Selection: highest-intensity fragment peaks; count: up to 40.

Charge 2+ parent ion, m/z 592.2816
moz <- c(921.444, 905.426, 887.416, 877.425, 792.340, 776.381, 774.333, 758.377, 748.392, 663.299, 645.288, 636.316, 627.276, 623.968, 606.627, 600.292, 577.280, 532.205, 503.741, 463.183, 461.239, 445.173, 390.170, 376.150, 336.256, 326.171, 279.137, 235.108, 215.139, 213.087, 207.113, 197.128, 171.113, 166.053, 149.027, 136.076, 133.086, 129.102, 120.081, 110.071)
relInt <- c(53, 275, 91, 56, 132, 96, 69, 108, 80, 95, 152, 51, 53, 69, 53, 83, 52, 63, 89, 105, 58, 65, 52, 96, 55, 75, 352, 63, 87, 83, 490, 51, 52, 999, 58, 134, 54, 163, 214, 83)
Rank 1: LPDYSSIEIM[Oxidation] (prob. 0.99)
Modified residues: oxidation on M10 | Formula: C52H82N10O19S | Precursor mass error: +0.7 ppm | Cleavages seen: 5 of 9 | Protein: E3 ubiquitin-protein ligase TRIP12 (TRIP12, Q14669) | Precursor neutral mass: 1182.549 Da | Residues the ladder does not order: L1-D3, Y4-S6
Fragment matches:
166.05,y1
279.14,y2
326.17,b3
663.30,b6
776.38,b7
905.43,b8
215.14,y2-CH4SO
390.17,y3-H2O
645.29,b6-H2O
758.38,b7-H2O
887.42,b8-H2O
748.39,a7
877.43,a8
213.09,PD internal
376.15,PDY internal
463.18,PDYS internal
136.08,imm Y

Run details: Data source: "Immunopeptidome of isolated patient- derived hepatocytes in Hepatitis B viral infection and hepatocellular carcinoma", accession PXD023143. The sample material stems from Homo sapiens. Sample details: extract: HLA-I bound peptides (immunoprecipitation). No protease was added before measurement. Mass spectrometer: Orbitrap Fusion Lumos. Fragmentation method: HCD.